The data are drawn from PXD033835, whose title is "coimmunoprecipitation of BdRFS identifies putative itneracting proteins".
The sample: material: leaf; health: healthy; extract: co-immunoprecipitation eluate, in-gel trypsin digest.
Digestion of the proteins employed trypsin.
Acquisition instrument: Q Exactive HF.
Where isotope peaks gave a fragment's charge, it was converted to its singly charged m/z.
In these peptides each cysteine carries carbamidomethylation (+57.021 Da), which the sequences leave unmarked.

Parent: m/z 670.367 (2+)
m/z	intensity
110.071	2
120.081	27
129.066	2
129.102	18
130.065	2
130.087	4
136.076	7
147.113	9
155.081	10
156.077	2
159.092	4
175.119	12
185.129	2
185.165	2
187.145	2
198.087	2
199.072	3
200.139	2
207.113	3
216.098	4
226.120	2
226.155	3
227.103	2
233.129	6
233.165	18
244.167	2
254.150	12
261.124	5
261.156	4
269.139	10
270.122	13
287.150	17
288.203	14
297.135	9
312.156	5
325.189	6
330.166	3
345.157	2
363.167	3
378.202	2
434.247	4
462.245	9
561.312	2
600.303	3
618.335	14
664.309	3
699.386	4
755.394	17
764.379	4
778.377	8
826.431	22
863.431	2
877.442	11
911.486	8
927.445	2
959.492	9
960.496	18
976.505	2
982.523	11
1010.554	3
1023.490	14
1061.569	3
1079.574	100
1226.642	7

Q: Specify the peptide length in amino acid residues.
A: Residue count: 12.

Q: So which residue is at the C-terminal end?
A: R, arginine.

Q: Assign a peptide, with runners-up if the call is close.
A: IFPGVAHGWTVR
Chance of being right: 99%
Other candidates: none close

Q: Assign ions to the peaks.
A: 1079.574 = y10; 120.081 = imm. F; 826.431 = y7; 233.165 = a2; 755.394 = y6; 618.335 = y5; 175.119 = y1; 254.150 = int. PGV; 982.523 = y9; 155.081 = int. PG; 462.245 = int. PGVAH; 1226.642 = y11; 325.189 = int. PGVA; 159.092 = imm. W; 261.156 = b2; 1061.569 = y10-H2O; 378.202 = y6++; 110.071 = imm. H; 345.157 = int. GWT; 561.312 = y4

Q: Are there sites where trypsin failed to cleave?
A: Zero.

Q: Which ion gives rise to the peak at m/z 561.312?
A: The peak at m/z 561.312 is y4: the last 4 residues (WTVR), charge 1+.

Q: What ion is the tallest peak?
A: It is y10 at m/z 1079.574: the last 10 residues (PGVAHGWTVR), charge 1+.